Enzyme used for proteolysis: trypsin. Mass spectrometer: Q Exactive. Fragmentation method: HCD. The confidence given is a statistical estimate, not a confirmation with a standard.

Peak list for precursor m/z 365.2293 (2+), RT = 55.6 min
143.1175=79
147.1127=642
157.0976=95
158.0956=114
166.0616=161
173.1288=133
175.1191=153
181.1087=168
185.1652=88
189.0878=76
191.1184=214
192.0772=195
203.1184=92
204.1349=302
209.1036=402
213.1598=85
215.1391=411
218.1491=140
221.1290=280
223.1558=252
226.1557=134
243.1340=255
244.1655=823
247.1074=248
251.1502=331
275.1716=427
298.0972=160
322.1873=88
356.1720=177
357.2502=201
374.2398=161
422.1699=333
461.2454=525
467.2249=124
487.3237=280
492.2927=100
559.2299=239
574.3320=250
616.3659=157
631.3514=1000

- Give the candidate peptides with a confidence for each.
  1) LELVAGK - 0.99

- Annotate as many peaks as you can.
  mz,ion
147.1127,y1
204.1349,y2
215.1391,a2
243.1340,b2
244.1655,y5++
275.1716,y3
374.2398,y4
487.3237,y5
616.3659,y6

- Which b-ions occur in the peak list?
  b2.